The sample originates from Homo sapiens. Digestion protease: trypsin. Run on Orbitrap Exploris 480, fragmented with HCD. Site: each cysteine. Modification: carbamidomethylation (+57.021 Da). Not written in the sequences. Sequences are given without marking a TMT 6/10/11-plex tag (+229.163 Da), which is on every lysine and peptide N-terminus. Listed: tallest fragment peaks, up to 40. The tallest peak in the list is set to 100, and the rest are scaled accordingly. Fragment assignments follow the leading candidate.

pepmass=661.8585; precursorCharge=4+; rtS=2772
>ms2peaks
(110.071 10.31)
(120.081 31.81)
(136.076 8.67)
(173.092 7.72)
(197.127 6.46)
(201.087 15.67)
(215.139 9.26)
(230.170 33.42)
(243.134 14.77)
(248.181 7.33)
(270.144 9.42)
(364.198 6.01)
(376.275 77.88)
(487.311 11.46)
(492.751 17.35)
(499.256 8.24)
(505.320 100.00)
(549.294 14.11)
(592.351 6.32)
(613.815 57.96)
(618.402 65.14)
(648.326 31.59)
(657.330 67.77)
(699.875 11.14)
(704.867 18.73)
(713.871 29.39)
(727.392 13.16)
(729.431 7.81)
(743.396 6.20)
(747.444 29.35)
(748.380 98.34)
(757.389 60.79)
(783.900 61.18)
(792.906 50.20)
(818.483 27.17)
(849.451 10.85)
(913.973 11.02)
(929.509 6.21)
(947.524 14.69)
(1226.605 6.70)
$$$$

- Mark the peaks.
  505.320 is y2, 748.380 is b11-H2O^2, 376.275 is y1, 657.330 is b9^2, 618.402 is y3, 783.900 is b12-H2O^2, 757.389 is b11^2, 613.815 is b8^2, 792.906 is b12^2, 230.170 is intact tag, 648.326 is b9-H2O^2, 713.871 is b10^2, 747.444 is y4, 818.483 is y5, 704.867 is b10-H2O^2, 492.751 is b6^2, 201.087 is internal-EA, 243.134 is internal-EL, 947.524 is y6, 549.294 is b7^2, 727.392 is b4, 487.311 is y2-H2O, 913.973 is b14^2, 849.451 is b13^2, 215.139 is internal-EL-CO, 729.431 is y4-H2O, 173.092 is internal-EA-CO, 929.509 is y6-H2O, 364.198 is b4^2

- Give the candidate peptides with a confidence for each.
  1. RPEDQELESLSAIEAELEK, probability 99%

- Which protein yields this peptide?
  Chromogranin-A (CHGA, P10645), residues 428 to 446.

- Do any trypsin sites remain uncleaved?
  Zero missed sites.

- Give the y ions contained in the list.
  y1, y2, y3, y4, y5 and y6.

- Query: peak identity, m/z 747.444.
  For m/z 747.444, the assignment is y4: the last 4 residues (ELEK), charge 1+.